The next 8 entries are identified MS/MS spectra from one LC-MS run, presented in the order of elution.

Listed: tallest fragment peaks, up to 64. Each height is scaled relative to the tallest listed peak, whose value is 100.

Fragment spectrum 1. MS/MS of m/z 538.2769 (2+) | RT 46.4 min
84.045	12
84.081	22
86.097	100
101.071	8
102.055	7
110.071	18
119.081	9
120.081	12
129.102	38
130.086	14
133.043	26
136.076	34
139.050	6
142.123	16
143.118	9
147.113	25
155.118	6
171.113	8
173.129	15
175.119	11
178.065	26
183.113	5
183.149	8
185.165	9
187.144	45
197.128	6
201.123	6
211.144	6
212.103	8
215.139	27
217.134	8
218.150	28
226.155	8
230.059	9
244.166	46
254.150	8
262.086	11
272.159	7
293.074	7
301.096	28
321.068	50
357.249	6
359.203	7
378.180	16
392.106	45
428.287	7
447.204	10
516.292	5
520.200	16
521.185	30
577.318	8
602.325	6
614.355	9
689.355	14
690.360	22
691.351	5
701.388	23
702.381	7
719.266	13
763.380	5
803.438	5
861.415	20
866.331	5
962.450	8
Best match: ITC[Carbamidomethyl]SGEALPK (99%)
Neutral mass: 1074.539 Da
Ion assignments:
| m/z | ion |
|---|---|
| 147.11 | y1 +K |
| 244.17 | y2 +P |
| 357.25 | y3 +L |
| 428.29 | y4 +A |
| 614.36 | y6 +GE |
| 701.39 | y7 +S |
| 861.42 | y8 +C[Carbamidomethyl] |
| 215.14 | b2 +IT |
| 129.10 | y1-H2O |
| 130.09 | y1-NH3 |
| 226.16 | y2-H2O |
| 197.13 | b2-H2O |
| 187.14 | a2 |
| 84.05 | Imm-E-H2O |
| 84.08 | Imm-K-NH3 |
| 86.10 | Imm-L/I |
| 102.06 | Imm-E |
| 133.04 | Imm-C(cam) |

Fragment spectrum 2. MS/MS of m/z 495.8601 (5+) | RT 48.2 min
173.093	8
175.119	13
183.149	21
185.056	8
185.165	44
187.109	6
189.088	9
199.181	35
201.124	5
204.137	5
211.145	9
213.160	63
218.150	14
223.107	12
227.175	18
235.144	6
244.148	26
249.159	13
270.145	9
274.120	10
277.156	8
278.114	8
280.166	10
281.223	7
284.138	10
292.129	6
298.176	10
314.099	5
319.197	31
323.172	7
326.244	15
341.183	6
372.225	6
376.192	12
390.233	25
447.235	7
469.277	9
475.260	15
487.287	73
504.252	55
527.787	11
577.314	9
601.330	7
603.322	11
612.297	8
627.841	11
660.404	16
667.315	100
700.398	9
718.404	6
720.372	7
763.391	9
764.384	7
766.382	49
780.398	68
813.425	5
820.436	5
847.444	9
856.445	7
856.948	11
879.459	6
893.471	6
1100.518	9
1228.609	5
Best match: TSETKHDTSLKPISVSYNPATAK (90%)
Neutral mass: 2474.264 Da
Ion assignments:
| m/z | ion |
|---|---|
| 218.15 | y2 +AK |
| 319.20 | y3 +T |
| 390.23 | y4 +A |
| 487.29 | y5 +P |
| 244.15 | y5++ |
| 601.33 | y6 +N |
| 764.38 | y7 +Y |
| 189.09 | b2 +TS |
| 1100.52 | b10 |
| 1228.61 | b11 +K |
| 763.39 | b14++ +PIS |
| 856.45 | b16++ +VS |
| 201.12 | y2-NH3 |
| 372.23 | y4-H2O |
| 187.11 | y4-NH3++ |
| 469.28 | y5-H2O |
| 235.14 | y5-H2O++ |
| 667.32 | b6-NH3 |
| 847.44 | b16-H2O++ |
| 270.15 | int(PAT) |
| 280.17 | int(PIS-H2O) |
| 298.18 | int(PIS) |
| 341.18 | int(PATA) |
| 856.95 | b16++ isotope |

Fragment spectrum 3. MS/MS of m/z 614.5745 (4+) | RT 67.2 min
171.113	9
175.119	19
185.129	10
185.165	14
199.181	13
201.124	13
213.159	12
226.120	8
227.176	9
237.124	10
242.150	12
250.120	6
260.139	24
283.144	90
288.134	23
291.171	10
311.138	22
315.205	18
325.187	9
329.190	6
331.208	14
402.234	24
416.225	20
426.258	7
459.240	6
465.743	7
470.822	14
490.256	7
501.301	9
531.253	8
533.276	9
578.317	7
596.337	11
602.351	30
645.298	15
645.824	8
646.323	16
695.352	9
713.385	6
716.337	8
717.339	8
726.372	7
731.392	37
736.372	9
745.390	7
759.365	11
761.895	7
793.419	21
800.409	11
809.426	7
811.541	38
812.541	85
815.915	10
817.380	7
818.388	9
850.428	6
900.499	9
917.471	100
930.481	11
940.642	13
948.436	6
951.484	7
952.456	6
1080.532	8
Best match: TGLQEVEVKAAVYHHFISDGVR (90%)
Neutral mass: 2454.269 Da
Ion assignments:
| m/z | ion |
|---|---|
| 175.12 | y1 +R |
| 331.21 | y3 +GV |
| 533.28 | y5 +SD |
| 793.42 | y7 +FI |
| 930.48 | y8 +H |
| 465.74 | y8++ |
| 736.37 | y13++ |
Looks chimeric with: ALGISPFHEHAEVVFTANDSGPR, 4+, precursor 613.56. Ions: b2 185.13, b3 242.15, y3 329.19, y4 416.23, y5 531.25, y6 645.30, y8 817.38

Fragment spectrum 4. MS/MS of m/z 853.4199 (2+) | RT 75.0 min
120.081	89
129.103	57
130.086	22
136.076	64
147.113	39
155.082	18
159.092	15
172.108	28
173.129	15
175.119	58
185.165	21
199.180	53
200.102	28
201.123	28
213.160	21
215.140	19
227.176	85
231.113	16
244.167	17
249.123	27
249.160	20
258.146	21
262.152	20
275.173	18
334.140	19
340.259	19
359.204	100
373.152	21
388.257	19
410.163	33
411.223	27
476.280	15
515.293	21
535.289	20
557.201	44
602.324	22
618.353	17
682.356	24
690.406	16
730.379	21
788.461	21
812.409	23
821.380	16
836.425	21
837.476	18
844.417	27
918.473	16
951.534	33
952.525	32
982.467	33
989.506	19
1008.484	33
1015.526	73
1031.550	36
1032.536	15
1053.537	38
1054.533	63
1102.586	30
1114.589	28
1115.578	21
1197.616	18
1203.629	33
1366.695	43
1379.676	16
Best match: QASGTM[Oxidation]VYGLFM[Oxidation]LQK (99%)
Neutral mass: 1704.825 Da
Ion assignments:
| m/z | ion |
|---|---|
| 147.11 | y1 +K |
| 275.17 | y2 +Q |
| 388.26 | y3 +L |
| 535.29 | y4 +M[Oxidation] |
| 682.36 | y5 +F |
| 1015.53 | y8 +YGL |
| 1114.59 | y9 +V |
| 200.10 | b2 +QA |
| 129.10 | y1-H2O |
| 130.09 | y1-NH3 |
| 258.15 | y2-NH3 |
| 788.46 | y7-CH4SO |
| 172.11 | a2 |
| 844.42 | parent-H2O++ |
| 120.08 | Imm-F |
| 136.08 | Imm-Y |

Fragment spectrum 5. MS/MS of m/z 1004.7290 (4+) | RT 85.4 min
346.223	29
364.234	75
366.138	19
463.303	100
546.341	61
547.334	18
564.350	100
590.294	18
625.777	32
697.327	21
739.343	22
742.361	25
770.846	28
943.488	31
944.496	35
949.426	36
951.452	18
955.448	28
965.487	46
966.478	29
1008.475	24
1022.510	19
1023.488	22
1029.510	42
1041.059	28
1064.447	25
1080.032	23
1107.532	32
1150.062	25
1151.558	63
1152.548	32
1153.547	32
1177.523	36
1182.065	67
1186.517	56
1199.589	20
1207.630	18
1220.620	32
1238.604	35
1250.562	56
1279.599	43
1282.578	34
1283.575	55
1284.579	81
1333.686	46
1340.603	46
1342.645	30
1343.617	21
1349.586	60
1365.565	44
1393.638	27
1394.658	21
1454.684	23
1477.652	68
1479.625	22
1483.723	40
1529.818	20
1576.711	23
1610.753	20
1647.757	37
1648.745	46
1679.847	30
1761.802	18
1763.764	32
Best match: HLIVTPSGC[Carbamidomethyl]GEQNM[Oxidation]IGM[Oxidation]TPTVIAVHYLDETEQWEK (99%)
Neutral mass: 4014.887 Da
Ion assignments:
| m/z | ion |
|---|---|
| 590.29 | y4 |
| 949.43 | y7 +ETE |
| 1064.45 | y8 +D |
| 1177.52 | y9 +L |
| 1340.60 | y10 +Y |
| 1477.65 | y11 +H |
| 739.34 | y11++ |
| 1576.71 | y12 +V |
| 1647.76 | y13 +A |
| 1029.51 | y17++ |
| 1080.03 | y18++ +T |
| 1153.55 | y19++ +M[Oxidation] |
| 1182.07 | y20++ +G |
| 1238.60 | y21++ +I |
| 364.23 | b3 +HLI |
| 463.30 | b4 +V |
| 564.35 | b5 +T |
| 965.49 | b9 |
| 1022.51 | b10 +G |
| 1151.56 | b11 +E |
| 1279.60 | b12 +Q |
| 1393.64 | b13 +N |
| 697.33 | b13++ |
| 770.85 | b14++ +M[Oxidation] |
| 1150.06 | y20-CH4SO++ |
| 346.22 | b3-H2O |
| 546.34 | b5-H2O |

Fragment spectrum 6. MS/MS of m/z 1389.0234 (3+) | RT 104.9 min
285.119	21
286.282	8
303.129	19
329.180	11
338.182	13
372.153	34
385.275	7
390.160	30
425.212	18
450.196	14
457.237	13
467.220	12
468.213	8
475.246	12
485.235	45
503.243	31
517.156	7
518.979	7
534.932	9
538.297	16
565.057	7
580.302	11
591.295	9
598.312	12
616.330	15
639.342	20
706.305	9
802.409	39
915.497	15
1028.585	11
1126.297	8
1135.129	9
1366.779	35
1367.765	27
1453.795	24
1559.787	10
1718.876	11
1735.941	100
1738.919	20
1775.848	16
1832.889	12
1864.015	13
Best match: SSQSLLDSDDGNTYLDWYLQKPGQSPQLLIYTLSYR (90%)
Neutral mass: 4164.048 Da
Ion assignments:
| m/z | ion |
|---|---|
| 338.18 | y2 +YR |
| 425.21 | y3 +S |
| 538.30 | y4 +L |
| 639.34 | y5 +T |
| 802.41 | y6 +Y |
| 915.50 | y7 +I |
| 1028.59 | y8 +L |
| 1366.78 | y11 +PQL |
| 1453.80 | y12 +S |
| 1735.94 | y15 +PGQ |
| 1864.02 | y16 +K |
| 303.13 | b3 +SSQ |
| 390.16 | b4 +S |
| 503.24 | b5 +L |
| 616.33 | b6 +L |
| 285.12 | b3-H2O |
| 372.15 | b4-H2O |
| 485.24 | b5-H2O |
| 598.31 | b6-H2O |
| 329.18 | int(QSL) |
| 467.22 | int(PGQSP) |
| 591.30 | int(WYLQ) |

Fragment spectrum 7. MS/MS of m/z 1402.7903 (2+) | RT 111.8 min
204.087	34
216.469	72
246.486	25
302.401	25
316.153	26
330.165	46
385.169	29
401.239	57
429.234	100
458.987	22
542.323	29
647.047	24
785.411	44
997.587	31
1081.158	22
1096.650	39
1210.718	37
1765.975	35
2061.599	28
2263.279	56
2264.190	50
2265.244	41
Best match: ITDVIPSEAINELTVLVLVNTIYFK (90%)
Neutral mass: 2803.566 Da
Ion assignments:
| m/z | ion |
|---|---|
| 785.41 | y6 |
| 997.59 | y8 +LV |
| 1096.65 | y9 +V |
| 1765.98 | y15 |
| 2263.28 | y20 |
| 330.17 | b3 +ITD |
| 429.23 | b4 +V |
| 542.32 | b5 +I |
| 401.24 | a4 |
| 316.15 | int(TDV) |

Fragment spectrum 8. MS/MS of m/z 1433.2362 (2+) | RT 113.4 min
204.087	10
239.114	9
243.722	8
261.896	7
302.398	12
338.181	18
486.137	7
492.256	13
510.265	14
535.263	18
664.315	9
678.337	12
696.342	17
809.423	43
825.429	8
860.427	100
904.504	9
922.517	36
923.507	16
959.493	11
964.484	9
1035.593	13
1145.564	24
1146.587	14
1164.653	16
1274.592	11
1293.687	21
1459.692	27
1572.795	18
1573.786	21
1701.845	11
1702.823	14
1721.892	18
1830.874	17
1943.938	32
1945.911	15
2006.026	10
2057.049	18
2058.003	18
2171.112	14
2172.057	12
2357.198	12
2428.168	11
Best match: SIHTAWLILEELGQEWVPVESSWR (99%)
Neutral mass: 2864.458 Da
Ion assignments:
| m/z | ion |
|---|---|
| 535.26 | y4 |
| 664.32 | y5 +E |
| 860.43 | y7 +PV |
| 959.49 | y8 +V |
| 1145.56 | y9 +W |
| 1274.59 | y10 +E |
| 1459.69 | y12 +GQ |
| 1572.80 | y13 +L |
| 1701.85 | y14 +E |
| 1830.87 | y15 +E |
| 1943.94 | y16 +L |
| 2057.05 | y17 +I |
| 338.18 | b3 +SIH |
| 510.27 | b5 +TA |
| 696.34 | b6 +W |
| 809.42 | b7 +L |
| 922.52 | b8 +I |
| 1035.59 | b9 +L |
| 1164.65 | b10 +E |
| 1293.69 | b11 +E |
| 2006.03 | b17 |
| 492.26 | b5-H2O |
| 678.34 | b6-H2O |
| 904.50 | b8-H2O |
| 239.11 | int(HT) |
| 1573.79 | y13 isotope |

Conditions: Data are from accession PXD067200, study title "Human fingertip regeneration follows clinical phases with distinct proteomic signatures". The sample was sourced from Homo sapiens. Recorded for this sample: material: wound fluid; clinical group: fingertip amputation wound; treatment: silicone finger cap. Protease for the digest: trypsin. MS instrument: Q Exactive HF.